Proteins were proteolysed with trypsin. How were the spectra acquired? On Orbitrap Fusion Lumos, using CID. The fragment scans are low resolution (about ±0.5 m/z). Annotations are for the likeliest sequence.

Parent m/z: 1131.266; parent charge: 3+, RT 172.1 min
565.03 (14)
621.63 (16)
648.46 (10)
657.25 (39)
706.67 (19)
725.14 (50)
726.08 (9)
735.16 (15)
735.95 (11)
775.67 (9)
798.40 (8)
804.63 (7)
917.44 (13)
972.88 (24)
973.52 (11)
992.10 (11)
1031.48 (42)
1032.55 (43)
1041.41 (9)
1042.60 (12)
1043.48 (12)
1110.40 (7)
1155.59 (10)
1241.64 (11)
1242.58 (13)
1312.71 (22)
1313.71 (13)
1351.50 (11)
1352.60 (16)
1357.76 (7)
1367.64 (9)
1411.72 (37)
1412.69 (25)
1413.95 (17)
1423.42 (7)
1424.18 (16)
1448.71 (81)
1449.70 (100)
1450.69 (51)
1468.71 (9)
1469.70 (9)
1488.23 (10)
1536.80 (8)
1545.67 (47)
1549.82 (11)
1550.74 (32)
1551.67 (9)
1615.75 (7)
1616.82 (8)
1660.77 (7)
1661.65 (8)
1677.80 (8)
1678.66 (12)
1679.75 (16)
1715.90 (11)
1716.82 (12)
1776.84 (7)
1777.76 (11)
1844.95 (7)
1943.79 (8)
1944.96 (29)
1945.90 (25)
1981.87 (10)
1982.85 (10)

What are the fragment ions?
1448.71 is y13 | 725.14 is y13++ | 1031.48 is b9 | 1411.72 is b13 | 1412.69 is b13 isotope | 972.88 is b18++ | 1312.71 is b12 | 917.44 is b8 | 1313.71 is b12 isotope | 1549.82 is y14 | 1241.64 is b11 | 1155.59 is y10 | 1468.71 is b14 | 1469.70 is b14 isotope | 1616.82 is b15 isotope | 1677.80 is y15 | 1661.65 is y15-NH3 isotope | 1660.77 is y15-NH3 | 1776.84 is y16 | 1357.76 is b26-H2O++ | 1615.75 is b15

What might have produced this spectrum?
[TMT6plex]-GAGNTSSLNPLAVGFVQTPPVISSAHIQDER
Confidence: 0.99
Not ruled out: nothing close

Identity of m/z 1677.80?
Ion: y15. m/z: 1677.80. Corresponds to the last 15 residues (QTPPVISSAHIQDER), charge 1+.

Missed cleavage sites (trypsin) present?
Zero.

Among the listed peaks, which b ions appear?
b8, b9, b11, b12, b13, b14, b15 and b18.

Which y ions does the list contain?
y10, y13, y14, y15 and y16.